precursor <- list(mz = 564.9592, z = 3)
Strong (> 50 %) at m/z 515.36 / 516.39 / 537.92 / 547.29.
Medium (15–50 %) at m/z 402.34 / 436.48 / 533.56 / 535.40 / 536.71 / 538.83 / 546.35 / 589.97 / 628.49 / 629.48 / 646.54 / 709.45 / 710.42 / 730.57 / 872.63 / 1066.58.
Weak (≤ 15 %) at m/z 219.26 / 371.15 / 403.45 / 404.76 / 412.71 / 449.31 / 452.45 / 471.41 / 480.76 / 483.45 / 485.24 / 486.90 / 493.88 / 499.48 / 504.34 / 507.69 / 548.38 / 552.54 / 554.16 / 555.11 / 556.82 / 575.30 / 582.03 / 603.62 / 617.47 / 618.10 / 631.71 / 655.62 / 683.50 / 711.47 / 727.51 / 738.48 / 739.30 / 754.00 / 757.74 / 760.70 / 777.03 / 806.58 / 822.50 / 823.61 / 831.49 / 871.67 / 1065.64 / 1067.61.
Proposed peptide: SMDVEFINEILNIR, secure, 99%
Formula: C74H121N19O24S; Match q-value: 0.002; From protein: Uncharacterized protein (2310061I04Rik, Q3UM69); Location: 196-209; Protein's organism: Mus musculus; Peptide ends: one end was not made by the enzyme
Fragment assignments: 402.34 -> y3; 515.36 -> y4; 628.49 -> y5; 757.74 -> y6; 871.67 -> y7; 436.48 -> y7²⁺; 219.26 -> b2; 709.45 -> b6; 822.50 -> b7; 1065.64 -> b9; 533.56 -> b9²⁺; 589.97 -> b10²⁺; 646.54 -> b11²⁺; 403.45 -> y3 isotope

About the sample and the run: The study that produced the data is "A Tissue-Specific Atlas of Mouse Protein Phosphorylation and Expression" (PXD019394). This sample is of Mus musculus origin. Experimental condition: run type: fraction series; material: brain; extract: whole proteome, in-gel tryptic digest; fraction: 11. The digesting enzyme was trypsin. These are CID spectra acquired on LTQ Orbitrap. Fragments were measured at unit resolution, so match them within 0.5 m/z.